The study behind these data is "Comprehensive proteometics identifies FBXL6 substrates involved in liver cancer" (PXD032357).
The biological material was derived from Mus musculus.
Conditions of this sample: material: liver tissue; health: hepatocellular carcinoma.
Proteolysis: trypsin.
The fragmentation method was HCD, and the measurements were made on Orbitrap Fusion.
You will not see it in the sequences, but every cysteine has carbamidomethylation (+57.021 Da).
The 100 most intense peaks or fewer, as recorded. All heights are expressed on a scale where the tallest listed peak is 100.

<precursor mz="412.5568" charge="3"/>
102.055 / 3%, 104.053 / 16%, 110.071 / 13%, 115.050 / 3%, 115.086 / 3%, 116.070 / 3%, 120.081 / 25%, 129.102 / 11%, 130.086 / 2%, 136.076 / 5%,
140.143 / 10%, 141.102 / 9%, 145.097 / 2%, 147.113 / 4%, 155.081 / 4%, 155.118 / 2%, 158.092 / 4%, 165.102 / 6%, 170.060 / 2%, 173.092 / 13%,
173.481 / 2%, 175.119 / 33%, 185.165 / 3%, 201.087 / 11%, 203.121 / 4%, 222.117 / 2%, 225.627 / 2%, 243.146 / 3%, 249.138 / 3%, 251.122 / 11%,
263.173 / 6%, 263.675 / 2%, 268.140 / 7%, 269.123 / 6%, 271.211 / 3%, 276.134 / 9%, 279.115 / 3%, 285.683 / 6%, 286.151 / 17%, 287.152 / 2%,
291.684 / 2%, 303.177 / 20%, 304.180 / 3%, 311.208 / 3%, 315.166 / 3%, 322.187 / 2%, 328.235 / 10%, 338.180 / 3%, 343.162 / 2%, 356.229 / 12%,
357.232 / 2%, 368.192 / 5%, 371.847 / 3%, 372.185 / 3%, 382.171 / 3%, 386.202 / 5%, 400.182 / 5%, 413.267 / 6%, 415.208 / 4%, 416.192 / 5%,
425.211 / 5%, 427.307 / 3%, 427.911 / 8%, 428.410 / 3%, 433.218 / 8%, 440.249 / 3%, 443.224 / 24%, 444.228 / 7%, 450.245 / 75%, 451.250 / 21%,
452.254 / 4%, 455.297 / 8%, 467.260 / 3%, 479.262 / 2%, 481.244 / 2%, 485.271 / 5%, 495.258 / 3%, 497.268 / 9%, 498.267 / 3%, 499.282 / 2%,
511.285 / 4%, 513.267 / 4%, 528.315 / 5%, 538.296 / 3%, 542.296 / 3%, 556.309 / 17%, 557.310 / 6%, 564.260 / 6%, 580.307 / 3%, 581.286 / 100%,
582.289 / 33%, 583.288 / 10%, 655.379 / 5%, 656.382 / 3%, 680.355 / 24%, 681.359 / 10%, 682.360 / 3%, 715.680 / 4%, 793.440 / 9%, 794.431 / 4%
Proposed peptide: AEK(+114.04)LVMFQR (near certain, 99%)
Error: -0.5 ppm
Share of listed intensity explained: 72%
Backbone bonds with an ion: 7 of 8
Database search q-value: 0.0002
Neutral mass: 1234.649 Da
Peak annotations: 102.055 [imm E], 104.053 [imm M], 120.081 [imm F], 158.092 [y1-17], 173.092 [a2], 175.119 [y1], 201.087 [b2], 222.117 [b3^2], 225.627 [y3^2], 251.122 [internal MF-28], 276.134 [internal FQ], 279.115 [internal MF], 286.151 [y2-17], 287.152 [y2-17 iso1], 303.177 [y2], 304.180 [y2 iso1], 328.235 [internal K(+114.04)L-28], 356.229 [internal K(+114.04)L], 357.232 [internal K(+114.04)L iso1], 372.185 [internal EK(+114.04)], 425.211 [b3-18], 433.218 [y3-17], 443.224 [b3], 444.228 [b3 iso1], 450.245 [y3], 451.250 [y3 iso1], 452.254 [y3 iso2], 455.297 [internal K(+114.04)LV], 467.260 [internal EK(+114.04)L-18], 485.271 [internal EK(+114.04)L], 528.315 [a4], 538.296 [b4-18], 556.309 [b4], 557.310 [b4 iso1], 564.260 [y4-17], 581.286 [y4], 582.289 [y4 iso1], 583.288 [y4 iso2], 655.379 [b5], 656.382 [b5 iso1], 680.355 [y5], 681.359 [y5 iso1], 682.360 [y5 iso2], 793.440 [y6]